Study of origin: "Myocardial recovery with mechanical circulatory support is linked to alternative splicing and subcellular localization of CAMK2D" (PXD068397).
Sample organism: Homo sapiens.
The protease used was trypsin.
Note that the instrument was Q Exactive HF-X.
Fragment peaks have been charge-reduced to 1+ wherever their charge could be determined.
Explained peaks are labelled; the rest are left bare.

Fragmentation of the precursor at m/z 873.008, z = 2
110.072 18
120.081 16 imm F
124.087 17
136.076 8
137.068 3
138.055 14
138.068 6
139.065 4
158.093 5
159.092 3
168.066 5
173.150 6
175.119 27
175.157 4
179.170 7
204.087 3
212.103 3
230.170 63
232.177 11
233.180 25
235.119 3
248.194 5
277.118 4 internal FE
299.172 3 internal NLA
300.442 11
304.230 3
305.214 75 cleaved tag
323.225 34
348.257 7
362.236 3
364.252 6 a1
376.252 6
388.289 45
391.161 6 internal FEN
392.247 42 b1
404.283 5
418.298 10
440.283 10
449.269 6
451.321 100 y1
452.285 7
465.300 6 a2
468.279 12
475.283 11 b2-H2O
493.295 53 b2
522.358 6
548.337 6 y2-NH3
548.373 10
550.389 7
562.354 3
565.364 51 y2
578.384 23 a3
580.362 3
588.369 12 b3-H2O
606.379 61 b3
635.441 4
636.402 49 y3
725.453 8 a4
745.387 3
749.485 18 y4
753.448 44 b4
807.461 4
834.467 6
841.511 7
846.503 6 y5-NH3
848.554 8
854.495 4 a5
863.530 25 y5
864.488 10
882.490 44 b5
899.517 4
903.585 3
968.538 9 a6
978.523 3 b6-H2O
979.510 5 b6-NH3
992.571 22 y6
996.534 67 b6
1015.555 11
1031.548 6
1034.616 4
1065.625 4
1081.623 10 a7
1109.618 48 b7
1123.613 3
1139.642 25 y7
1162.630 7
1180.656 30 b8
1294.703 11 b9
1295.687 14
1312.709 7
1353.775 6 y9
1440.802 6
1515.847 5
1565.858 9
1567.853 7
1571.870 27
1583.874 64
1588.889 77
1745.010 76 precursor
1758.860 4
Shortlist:
  (+304.21)-STIFENLANK(+304.21) | high, 99%
Modifications: a TMTpro tag on the N-terminus and a TMTpro tag on K10
Matched intensity: 57%
Bond coverage: 9 of 9
From protein: Serotransferrin (TF, P02787)
Measured neutral mass: 1744.001 Da
Residues the ladder does not order: none